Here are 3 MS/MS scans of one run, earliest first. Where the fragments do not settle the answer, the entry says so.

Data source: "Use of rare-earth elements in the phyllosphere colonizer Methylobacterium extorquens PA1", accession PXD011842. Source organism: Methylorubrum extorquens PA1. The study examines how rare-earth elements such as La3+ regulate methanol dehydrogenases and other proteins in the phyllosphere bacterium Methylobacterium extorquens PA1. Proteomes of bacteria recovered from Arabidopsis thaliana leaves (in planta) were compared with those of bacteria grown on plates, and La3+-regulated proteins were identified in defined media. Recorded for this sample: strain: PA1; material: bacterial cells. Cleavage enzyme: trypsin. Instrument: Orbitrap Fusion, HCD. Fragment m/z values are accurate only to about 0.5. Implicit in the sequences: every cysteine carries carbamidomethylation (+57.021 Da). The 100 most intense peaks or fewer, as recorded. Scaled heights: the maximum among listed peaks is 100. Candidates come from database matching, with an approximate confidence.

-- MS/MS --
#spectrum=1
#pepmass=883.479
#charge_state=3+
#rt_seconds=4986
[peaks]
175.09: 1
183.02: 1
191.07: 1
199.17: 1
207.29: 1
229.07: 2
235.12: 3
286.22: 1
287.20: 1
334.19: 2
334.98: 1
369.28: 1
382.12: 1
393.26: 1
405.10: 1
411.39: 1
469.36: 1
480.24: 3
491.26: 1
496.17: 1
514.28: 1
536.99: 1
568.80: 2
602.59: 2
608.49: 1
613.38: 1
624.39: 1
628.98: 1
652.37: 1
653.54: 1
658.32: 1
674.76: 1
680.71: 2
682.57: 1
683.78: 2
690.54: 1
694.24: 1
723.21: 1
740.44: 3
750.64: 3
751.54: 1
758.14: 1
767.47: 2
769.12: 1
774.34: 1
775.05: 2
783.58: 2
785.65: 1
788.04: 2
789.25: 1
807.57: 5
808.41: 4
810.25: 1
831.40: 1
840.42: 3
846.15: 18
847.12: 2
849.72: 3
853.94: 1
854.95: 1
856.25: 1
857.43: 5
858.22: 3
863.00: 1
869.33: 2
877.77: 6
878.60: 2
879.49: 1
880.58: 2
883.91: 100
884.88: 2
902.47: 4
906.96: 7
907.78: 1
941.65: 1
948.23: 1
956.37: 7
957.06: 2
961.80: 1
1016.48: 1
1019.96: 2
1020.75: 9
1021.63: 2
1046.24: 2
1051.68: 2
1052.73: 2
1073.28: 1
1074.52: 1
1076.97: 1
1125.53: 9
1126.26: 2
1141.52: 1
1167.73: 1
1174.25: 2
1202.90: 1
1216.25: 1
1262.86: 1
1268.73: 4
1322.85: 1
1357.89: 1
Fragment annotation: no assignments
Potential peptides: no reliable match

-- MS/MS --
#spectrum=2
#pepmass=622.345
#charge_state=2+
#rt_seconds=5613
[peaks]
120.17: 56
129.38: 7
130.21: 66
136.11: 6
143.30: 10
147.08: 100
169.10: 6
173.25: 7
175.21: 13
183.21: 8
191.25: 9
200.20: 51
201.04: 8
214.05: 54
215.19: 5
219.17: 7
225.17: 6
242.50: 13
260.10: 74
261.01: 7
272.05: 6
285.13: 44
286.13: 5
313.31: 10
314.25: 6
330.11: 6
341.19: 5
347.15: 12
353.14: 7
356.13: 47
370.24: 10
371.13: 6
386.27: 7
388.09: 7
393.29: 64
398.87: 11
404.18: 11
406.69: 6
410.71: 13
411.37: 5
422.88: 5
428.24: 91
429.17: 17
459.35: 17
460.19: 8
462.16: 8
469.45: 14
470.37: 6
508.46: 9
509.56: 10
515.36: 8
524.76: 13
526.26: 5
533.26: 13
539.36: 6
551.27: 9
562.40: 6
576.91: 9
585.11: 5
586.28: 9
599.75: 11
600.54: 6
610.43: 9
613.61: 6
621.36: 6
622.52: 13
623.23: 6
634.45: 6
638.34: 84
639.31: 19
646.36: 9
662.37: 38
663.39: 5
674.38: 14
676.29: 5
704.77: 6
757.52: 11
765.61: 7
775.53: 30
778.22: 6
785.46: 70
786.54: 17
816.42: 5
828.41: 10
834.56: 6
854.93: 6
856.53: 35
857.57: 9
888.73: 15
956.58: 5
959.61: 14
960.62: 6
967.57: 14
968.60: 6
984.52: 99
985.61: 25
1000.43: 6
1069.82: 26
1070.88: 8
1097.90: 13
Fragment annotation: 147.08: y1, 260.10: y2, 388.09: y3, 459.35: y4, 816.42: y7, 200.20: b1, 313.31: b2, 428.24: b3, 638.34: b5, 785.46: b6, 393.29: b6++, 856.53: b7, 984.52: b8, 370.24: y3-H2O, 967.57: b8-NH3, 285.13: a2, 610.43: a5, 956.58: a8, 120.17: Imm-F, 429.17: b3 M+1, 639.31: b5 M+1, 786.54: b6 M+1, 857.57: b7 M+1, 968.60: b8-NH3 M+1, 985.61: b8 M+1
Potential peptides:
1) [Carbamyl]-RLDPLFAQIQ | 0.85

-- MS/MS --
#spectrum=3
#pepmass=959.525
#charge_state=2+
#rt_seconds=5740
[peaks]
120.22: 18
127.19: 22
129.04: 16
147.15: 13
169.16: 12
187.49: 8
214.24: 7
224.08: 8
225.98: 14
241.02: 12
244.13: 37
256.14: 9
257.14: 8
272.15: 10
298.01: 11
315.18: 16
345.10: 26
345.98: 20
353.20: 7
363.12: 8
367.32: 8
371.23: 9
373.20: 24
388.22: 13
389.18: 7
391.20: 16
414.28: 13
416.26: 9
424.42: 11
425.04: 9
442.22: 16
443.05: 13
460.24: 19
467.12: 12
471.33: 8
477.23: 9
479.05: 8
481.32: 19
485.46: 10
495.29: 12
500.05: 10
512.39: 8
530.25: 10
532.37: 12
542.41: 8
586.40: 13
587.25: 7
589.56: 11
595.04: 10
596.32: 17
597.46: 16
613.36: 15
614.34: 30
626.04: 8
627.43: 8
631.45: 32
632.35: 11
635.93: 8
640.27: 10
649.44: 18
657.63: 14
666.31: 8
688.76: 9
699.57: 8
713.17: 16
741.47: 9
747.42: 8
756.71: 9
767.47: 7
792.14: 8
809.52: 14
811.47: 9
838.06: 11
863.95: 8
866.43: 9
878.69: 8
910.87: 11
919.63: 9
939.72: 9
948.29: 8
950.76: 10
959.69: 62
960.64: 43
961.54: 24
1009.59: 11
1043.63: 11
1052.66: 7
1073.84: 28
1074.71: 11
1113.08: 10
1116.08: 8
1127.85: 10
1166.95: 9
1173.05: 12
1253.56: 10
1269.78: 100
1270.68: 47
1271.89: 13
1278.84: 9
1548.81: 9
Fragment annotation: 147.15: y1, 315.18: y3, 416.26: y4, 586.40: y6, 756.71: y8, 1073.84: y11, 1269.78: y13, 391.20: b3, 649.44: b5, 129.04: y1-H2O, 512.39: y5-NH3, 225.98: b2-H2O, 373.20: b3-H2O, 460.24: b4-H2O, 363.12: a3, 244.13: b2 or y2, 631.45: b11++ or b5-H2O, 838.06: y16++ or b16++, 950.76: prec-H2O++, 120.22: Imm-F, 1074.71: y11 M+1, 1270.68: y13 M+1
Potential peptides:
1) ENFSK[Carbamyl]PVIGFVAGLTAPK | 0.75
2) [Carbamyl]-ENFSKPVIGFVAGLTAPK | 0.15
Too few site-determining ions to place the modification firmly.